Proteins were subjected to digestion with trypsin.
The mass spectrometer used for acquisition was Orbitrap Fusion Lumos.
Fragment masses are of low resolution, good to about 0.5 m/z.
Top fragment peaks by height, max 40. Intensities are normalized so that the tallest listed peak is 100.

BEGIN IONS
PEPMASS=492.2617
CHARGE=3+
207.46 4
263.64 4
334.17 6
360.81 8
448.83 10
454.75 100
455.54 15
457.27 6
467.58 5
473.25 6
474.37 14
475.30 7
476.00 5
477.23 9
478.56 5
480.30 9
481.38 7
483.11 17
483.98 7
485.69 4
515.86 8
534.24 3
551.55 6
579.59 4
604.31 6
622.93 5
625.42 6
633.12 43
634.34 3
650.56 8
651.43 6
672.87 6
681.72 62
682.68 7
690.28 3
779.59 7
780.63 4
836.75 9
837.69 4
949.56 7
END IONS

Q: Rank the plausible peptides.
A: IPYAFLEDIHTR
Confidence: 99%

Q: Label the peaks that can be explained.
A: 263.64 [y4^2]; 448.83 [y11-H2O^3]; 454.75 [y11^3]; 515.86 [y8^2]; 551.55 [y9^2]; 633.12 [y10^2]; 681.72 [y11^2]; 949.56 [b8]

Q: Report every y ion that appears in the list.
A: y4, y8, y9, y10 and y11.

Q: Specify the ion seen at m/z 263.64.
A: The signal at m/z 263.64 is annotated y4^2: the last 4 residues (IHTR), charge 2+.

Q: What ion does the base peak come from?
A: It is y11^3 at m/z 454.75: the last 11 residues (PYAFLEDIHTR), charge 3+.

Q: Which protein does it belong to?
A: Uncharacterized protein (SELMODRAFT_80138, D8QYH3), residues 75 to 86 (other genes whose proteins hold it: 1).